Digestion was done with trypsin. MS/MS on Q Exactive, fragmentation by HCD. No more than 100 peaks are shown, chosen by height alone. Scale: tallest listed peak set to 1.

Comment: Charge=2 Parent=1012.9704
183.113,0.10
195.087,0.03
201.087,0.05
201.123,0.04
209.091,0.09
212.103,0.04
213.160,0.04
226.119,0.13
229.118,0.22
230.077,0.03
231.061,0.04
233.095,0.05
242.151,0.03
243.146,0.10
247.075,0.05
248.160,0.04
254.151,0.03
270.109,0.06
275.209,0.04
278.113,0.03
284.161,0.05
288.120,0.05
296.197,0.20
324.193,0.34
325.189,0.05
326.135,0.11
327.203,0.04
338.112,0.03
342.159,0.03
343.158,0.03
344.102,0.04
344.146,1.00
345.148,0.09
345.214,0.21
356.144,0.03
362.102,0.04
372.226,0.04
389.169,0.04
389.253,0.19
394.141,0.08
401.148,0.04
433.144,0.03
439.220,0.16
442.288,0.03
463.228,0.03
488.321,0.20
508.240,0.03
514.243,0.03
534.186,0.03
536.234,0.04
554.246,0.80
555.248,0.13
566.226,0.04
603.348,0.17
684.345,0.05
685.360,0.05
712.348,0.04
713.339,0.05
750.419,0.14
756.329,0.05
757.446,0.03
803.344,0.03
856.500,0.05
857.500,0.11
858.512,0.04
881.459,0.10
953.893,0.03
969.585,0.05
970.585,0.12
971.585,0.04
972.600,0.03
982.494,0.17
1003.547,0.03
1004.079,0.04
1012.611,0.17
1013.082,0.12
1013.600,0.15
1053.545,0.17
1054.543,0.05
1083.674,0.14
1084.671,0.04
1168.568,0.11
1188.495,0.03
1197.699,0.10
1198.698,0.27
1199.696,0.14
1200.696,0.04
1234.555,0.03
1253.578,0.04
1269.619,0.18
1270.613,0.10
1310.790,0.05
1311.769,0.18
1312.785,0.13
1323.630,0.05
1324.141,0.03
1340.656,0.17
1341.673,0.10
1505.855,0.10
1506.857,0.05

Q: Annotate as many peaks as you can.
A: 275.209 = y2 +KK; 389.253 = y3 +N; 488.321 = y4 +V; 603.348 = y5 +D; 750.419 = y6 +F; 881.459 = y7 +M; 1053.545 = y9 +AT; 1168.568 = y10 +D; 1269.619 = y11 +T; 1340.656 = y12 +A; 324.193 = b3 +(pyro)-QVI; 439.220 = b4 +D; 554.246 = b5 +D; 756.329 = b7 +MA; 372.226 = y3-NH3; 1323.630 = y12-NH3; 536.234 = b5-H2O; 183.113 = a2; 296.197 = a3; 270.109 = int(ATD-H2O); 288.120 = int(ATD); 344.146 = int(IDD); 362.102 = int(DDM); 389.169 = int(TDAT); 394.141 = int(MFD); 345.148 = int(IDD) isotope; 555.248 = b5 isotope; 1054.543 = y9 isotope; 1270.613 = y11 isotope

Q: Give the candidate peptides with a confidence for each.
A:
* (pyro)-QVIDDMATDATMFDVNKK (almost certain, 99%)